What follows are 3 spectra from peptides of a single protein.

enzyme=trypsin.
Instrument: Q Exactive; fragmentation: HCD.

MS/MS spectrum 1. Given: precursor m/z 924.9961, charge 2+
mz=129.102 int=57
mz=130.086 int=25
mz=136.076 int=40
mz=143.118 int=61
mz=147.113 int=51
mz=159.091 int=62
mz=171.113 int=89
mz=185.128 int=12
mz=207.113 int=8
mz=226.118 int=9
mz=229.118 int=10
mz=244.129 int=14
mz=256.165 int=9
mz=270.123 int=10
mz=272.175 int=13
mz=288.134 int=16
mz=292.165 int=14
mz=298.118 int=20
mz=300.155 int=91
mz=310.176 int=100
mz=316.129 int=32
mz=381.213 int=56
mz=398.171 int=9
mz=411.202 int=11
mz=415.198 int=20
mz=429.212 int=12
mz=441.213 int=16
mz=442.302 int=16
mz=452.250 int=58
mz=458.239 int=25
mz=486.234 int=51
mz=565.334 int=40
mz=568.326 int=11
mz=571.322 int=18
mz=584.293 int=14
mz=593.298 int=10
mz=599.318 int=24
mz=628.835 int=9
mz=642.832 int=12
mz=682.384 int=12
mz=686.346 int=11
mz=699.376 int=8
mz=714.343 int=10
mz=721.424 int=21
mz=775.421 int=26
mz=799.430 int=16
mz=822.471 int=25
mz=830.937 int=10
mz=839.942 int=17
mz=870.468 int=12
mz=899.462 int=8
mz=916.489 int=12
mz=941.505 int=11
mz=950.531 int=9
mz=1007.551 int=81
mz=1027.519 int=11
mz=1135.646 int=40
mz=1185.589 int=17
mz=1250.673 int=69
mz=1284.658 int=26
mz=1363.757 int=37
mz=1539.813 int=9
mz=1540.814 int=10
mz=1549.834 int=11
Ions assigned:
147.113,y1 +K
310.176,y2 +Y
381.213,y3 +A
452.250,y4 +A
565.334,y5 +L
721.424,y7 +GV
822.471,y8 +T
950.531,y9 +Q
1007.551,y10 +G
1135.646,y11 +K
568.326,y11²⁺
1250.673,y12 +D
1363.757,y13 +L
682.384,y13²⁺
1549.834,y14 +W
775.421,y14²⁺
839.942,y15²⁺ +E
171.113,b2 +AV
300.155,b3 +E
486.234,b4 +W
599.318,b5 +L
714.343,b6 +D
899.462,b8 +KG
1027.519,b9 +Q
1185.589,b11 +TG
593.298,b11²⁺
1284.658,b12 +V
642.832,b12²⁺
699.376,b13²⁺ +L
1539.813,b15 +AA
129.102,y1-H2O
130.086,y1-NH3
292.165,y2-H2O
830.937,y15-H2O²⁺
584.293,b11-H2O²⁺
143.118,a2
458.239,a4
571.322,a5
686.346,a6
916.489,prec-NH3²⁺
185.128,internal LA
229.118,internal VE
244.129,internal DK
256.165,internal LAA
288.134,internal EW-CO
298.118,internal EW-H2O
316.129,internal EW
411.202,internal EWL-H2O
415.198,internal VEW
429.212,internal EWL
136.076,imm(Y)
159.091,imm(W)
1540.814,b15+i
Best candidate: AVEWLDKGQTGVLAAYK [0.99]

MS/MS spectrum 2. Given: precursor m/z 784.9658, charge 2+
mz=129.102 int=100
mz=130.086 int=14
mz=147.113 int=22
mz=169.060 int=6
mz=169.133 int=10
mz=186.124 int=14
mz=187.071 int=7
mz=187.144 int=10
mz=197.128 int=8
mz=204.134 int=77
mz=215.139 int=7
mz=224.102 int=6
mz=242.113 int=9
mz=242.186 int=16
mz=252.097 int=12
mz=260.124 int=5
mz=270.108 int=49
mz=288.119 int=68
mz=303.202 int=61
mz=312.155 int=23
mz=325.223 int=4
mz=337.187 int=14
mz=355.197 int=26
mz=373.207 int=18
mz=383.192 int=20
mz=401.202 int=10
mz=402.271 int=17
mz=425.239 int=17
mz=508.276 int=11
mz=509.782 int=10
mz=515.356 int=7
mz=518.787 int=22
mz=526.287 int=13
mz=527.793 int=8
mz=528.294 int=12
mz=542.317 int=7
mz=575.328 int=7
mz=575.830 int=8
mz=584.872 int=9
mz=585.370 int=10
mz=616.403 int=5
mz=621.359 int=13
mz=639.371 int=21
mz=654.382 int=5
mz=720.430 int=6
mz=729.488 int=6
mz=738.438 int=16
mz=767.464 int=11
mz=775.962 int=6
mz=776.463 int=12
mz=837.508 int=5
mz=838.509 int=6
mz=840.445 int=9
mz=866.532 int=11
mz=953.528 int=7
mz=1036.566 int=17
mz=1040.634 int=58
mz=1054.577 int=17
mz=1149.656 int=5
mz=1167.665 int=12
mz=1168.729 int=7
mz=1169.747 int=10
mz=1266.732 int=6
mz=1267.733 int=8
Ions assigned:
147.113,y1 +K
204.134,y2 +G
303.202,y3 +V
402.271,y4 +V
515.356,y5 +L
616.403,y6 +T
729.488,y7 +L
1040.634,y10 +PVD
1168.729,y11 +K
584.872,y11²⁺
187.071,b2 +EG
288.119,b3 +T
401.202,b4 +I
840.445,b8
953.528,b9 +L
1054.577,b10 +T
527.793,b10²⁺
1167.665,b11 +L
1266.732,b12 +V
129.102,y1-H2O
130.086,y1-NH3
186.124,y2-H2O
169.060,b2-H2O
270.108,b3-H2O
383.192,b4-H2O
1036.566,b10-H2O
518.787,b10-H2O²⁺
1149.656,b11-H2O
575.328,b11-H2O²⁺
260.124,a3
373.207,a4
775.962,prec-H2O²⁺
169.133,internal PV-CO
187.144,internal TI-CO
197.128,internal PV
215.139,internal TI
242.186,internal IK
312.155,internal PVD
325.223,internal KPV
425.239,internal PVDL
526.287,internal PVDLT
639.371,internal PVDLTL
575.830,b11-H2O²⁺+i
585.370,y11²⁺+i
1267.733,b12+i
Best candidate: EGTIKPVDLTLVVGK [0.99]

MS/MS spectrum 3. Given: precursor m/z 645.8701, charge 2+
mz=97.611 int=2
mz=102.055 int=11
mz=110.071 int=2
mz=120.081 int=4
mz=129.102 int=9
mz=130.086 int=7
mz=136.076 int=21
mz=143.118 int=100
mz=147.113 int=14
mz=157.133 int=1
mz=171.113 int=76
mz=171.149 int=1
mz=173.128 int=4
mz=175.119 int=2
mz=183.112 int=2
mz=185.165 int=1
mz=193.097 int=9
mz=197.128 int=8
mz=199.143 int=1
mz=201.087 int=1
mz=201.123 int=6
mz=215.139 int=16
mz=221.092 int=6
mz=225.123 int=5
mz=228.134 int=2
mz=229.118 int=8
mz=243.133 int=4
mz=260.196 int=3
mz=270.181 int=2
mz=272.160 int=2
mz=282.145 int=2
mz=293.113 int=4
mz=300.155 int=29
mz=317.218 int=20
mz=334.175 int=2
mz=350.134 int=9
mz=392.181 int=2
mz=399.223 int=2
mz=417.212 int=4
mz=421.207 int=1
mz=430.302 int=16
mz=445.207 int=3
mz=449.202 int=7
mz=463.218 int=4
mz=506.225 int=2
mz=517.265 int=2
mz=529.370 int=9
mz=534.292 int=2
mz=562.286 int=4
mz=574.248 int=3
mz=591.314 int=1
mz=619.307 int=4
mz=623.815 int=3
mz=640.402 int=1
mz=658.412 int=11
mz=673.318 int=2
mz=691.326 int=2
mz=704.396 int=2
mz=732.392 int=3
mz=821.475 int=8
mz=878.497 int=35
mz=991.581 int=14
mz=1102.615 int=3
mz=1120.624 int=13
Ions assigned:
147.113,y1 +K
260.196,y2 +I
317.218,y3 +G
430.302,y4 +I
529.370,y5 +V
658.412,y6 +E
821.475,y7 +Y
878.497,y8 +G
991.581,y9 +L
1120.624,y10 +E
171.113,b2 +AV
300.155,b3 +E
129.102,y1-H2O
130.086,y1-NH3
640.402,y6-H2O
1102.615,y10-H2O
282.145,b3-H2O
143.118,a2
272.160,a3
193.097,internal GY-CO
201.123,internal VE-CO
215.139,internal EL-CO
221.092,internal GY
225.123,internal EL-H2O
229.118,internal VE
243.133,internal EL
270.181,internal VIG
293.113,internal YE
334.175,internal LGY
350.134,internal GYE
392.181,internal YEV
399.223,internal VELG
449.202,internal GYEV
463.218,internal ELGY
102.055,imm(E)
136.076,imm(Y)
Best candidate: AVELGYEVIGIK [0.99]

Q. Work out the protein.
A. 6-phosphofructokinase 1 (Phosphofructokinase 1)(Phosphohexokinase 1) (ATP-PFK) (COPRO5265_0860, B5Y8V1, Coprothermobacter proteolyticus).

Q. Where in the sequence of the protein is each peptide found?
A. AVELGYEVIGIK (30-41), AVEWLDKGQTGVLAAYK (295-311), EGTIKPVDLTLVVGK (312-326).

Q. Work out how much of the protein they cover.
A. covered=44; length=344 residues; coverage=13%